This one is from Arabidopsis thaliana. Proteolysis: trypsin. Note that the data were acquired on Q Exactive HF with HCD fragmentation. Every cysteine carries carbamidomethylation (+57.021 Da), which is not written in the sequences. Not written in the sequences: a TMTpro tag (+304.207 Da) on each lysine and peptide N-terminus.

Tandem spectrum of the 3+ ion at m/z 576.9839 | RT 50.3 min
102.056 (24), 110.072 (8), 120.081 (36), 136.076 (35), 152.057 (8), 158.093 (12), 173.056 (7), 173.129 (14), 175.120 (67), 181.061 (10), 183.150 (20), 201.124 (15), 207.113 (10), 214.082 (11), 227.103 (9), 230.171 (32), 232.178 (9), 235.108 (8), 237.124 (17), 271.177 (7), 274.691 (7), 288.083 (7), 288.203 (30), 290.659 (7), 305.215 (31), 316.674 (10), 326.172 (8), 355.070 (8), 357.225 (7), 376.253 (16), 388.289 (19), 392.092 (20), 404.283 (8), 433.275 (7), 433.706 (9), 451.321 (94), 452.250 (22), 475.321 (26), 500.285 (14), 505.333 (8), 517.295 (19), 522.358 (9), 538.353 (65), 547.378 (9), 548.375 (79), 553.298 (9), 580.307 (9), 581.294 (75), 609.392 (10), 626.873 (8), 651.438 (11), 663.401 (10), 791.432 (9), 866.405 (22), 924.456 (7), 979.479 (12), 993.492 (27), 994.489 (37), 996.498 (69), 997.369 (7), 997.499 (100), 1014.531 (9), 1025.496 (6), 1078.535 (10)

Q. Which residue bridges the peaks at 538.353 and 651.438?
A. Observed difference: 113.085. Matching residue: leucine or isoleucine (L/I). Residue mass: 113.084.

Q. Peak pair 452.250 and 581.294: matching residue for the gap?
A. The gap is 129.044, which matches glutamate (E), residue mass 129.043.

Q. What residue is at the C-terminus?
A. The residue is lysine (K).

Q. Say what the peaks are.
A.
y1 451.321
y2 538.353
y3 651.438
b1 452.250
b2 581.294
b4 791.432
y7-H2O^2 517.295
a2 553.298
int(DGD) 288.083
int(PID) 326.172
E immonium 102.056
whole tag 305.215

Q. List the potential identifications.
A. M[Oxidation]EPIDGDLSK
Probability correct: 99%

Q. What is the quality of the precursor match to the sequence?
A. The error is +2.2 ppm relative to the theoretical m/z of 576.9826.

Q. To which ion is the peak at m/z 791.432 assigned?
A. It is b4 at m/z 791.432: the first 4 residues (MEPI), charge 1+.

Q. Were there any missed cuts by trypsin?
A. Zero.